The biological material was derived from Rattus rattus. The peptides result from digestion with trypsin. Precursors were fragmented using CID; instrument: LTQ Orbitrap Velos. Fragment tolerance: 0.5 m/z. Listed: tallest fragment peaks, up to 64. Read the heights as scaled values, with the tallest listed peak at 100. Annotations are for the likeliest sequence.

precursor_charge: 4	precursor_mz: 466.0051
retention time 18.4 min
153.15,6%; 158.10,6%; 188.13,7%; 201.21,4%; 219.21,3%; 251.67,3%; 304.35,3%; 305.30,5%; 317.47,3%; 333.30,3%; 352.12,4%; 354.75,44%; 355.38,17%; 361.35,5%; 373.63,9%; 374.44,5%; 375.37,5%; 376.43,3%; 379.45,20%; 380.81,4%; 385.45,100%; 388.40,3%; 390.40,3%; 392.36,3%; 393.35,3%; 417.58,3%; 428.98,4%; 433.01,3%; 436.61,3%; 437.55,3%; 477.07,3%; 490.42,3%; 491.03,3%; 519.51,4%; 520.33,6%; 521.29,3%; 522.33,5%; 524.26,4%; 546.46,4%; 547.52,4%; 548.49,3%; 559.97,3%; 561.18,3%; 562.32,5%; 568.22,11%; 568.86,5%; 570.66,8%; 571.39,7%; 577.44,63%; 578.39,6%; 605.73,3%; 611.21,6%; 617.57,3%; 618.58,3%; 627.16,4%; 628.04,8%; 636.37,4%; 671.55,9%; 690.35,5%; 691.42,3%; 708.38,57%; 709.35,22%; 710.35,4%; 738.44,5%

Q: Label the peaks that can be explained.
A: {"y6++": 354.75, "b1": 392.36, "b2": 520.33, "b2 isotope": 521.29, "y4": 524.26, "y7++": 570.66, "b5++": 577.44, "y5": 611.21, "y9++": 671.55, "y6": 708.38, "y6 isotope": 709.35}

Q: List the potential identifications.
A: [+304.2054]-SQSNK[+304.2054]PSYEGR
Estimated confidence: very strong, 99%

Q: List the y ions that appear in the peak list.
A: y4, y5, y6, y7 and y9.

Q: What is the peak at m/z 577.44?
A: The peak at m/z 577.44 belongs to b5++, i.e. the first 5 residues (SQSNK), charge 2+.